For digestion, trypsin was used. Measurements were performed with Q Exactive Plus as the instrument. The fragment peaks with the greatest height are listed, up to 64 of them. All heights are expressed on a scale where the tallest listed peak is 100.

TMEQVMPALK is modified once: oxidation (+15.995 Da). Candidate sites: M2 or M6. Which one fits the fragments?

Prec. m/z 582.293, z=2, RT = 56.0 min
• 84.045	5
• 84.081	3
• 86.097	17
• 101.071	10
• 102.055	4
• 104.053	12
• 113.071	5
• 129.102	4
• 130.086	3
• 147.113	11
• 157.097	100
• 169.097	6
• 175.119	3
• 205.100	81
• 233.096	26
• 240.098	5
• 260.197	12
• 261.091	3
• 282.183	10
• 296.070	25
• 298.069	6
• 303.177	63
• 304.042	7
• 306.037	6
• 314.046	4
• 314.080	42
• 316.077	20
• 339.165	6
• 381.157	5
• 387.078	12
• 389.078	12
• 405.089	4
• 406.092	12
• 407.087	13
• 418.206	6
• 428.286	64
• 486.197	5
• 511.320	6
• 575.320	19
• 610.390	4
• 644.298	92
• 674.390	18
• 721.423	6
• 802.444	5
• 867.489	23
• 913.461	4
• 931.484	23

Result: site M6, TMEQVM(+15.99)PALK. Fits M6, not M2: b2 at 233.096, y5 at 575.320 and y8 at 931.484.

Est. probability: 99%
Assignments: a2 (205.100), y4 (428.286), b2 (233.096), y8-CH4SO (867.489), y8 (931.484), y5 (575.320), y6 (674.390), immonium L/I (86.097), y2 (260.197), immonium M (104.053), y1 (147.113), immonium Q (101.071), internal PAL (282.183), y5-CH4SO (511.320), immonium E-H2O (84.045), y7 (802.444), immonium E (102.055), y6-CH4SO (610.390), y1-H2O (129.102), immonium K-NH3 (84.081), y1-NH3 (130.086)